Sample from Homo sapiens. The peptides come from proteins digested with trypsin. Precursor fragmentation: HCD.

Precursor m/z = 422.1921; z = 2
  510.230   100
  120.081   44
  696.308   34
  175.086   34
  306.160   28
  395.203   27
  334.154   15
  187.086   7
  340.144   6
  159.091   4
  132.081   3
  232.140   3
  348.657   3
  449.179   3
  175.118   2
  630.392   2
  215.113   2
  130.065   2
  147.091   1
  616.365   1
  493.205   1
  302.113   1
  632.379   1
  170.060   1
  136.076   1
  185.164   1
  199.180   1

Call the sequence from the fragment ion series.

The precursor m/z of 422.1921 at charge 2+ translates to a neutral mass of 842.370 Da.

y series from the C-terminal end, starting value H2O + H+ (19.018):
y1 175.118: +156.100 = R
y2 232.140: +57.022 = G
y3 395.203: +163.063 = Y
y4 510.230: +115.027 = D
y5 696.308: +186.078 = W
Beyond the last y ion, up to the whole peptide (MH+): 147.07 = F

Series: b; read from: N-terminus; start: a proton (1.007):
b2 334.154: +333.147 = a gap, perhaps F + W
b3 449.179: +115.025 = D
Step from the final b ion to the whole peptide (MH+ - H2O): 376.19 = a stretch that the mass alone does not identify

The match is FWDYGR (calculated mass 842.371 Da).

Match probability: 0.99
Identified fragments:
120.081	imm. F
136.076	imm. Y
159.091	imm. W
175.118	y1
215.113	y2-NH3
232.140	y2
302.113	int. WD
306.160	a2
334.154	b2
340.144	y5-NH3++
348.657	y5++
395.203	y3
449.179	b3
493.205	y4-NH3
510.230	y4
696.308	y5